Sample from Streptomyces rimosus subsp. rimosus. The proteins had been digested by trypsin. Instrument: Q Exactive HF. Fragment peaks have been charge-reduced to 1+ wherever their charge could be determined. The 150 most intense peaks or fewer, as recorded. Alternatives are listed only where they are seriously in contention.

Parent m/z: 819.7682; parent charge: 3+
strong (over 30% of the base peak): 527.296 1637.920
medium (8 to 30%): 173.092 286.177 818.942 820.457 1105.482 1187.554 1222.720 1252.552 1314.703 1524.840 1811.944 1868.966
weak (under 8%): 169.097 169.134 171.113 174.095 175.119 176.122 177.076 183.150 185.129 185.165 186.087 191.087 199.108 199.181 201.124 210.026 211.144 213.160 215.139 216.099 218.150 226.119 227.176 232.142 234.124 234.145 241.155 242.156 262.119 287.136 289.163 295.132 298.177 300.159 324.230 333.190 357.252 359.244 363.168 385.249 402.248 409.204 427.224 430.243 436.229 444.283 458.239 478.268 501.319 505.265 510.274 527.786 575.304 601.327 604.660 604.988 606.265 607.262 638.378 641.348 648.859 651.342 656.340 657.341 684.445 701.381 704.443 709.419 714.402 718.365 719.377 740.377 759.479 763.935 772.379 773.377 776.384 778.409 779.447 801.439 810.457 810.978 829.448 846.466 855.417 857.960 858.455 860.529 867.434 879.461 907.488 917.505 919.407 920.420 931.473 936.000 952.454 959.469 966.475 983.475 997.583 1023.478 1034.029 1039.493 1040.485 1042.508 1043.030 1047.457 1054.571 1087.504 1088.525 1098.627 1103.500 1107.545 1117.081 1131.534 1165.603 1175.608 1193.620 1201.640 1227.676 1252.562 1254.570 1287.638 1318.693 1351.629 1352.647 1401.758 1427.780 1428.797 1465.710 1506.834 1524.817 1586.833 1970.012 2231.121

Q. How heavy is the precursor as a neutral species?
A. It comes to 2456.283 Da, via (m/z − 1.00728) × 3.

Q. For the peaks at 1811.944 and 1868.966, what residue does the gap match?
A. The match is glycine (G): gap 57.022, residue mass 57.021.

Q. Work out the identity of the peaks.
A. 175.119: y1; 176.122: y1 isotope; 199.181: a2; 227.176: b2; 232.142: y2; 289.163: y3; 402.248: y4; 501.319: y5; 527.786: y10 2+; 601.327: y11 2+; 638.378: y6; 701.381: y13 2+; 709.419: y7; 829.448: y16 2+; 846.466: y8; 857.960: y17 2+; 858.455: y17 2+ isotope; 917.505: y9; 1034.029: y21-NH3 2+; 1054.571: y10; 1107.545: y22-NH3 2+; 1201.640: y11; 1401.758: y13; 1586.833: y15; 1811.944: y18; 1868.966: y19; 1970.012: y20; 2231.121: y22

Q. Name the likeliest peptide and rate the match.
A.
  IIFNTGPGAGQTVFHAHAHVLGGR, 99%

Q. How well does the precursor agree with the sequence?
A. Against the calculated m/z of 819.7681, the error is +0.1 ppm.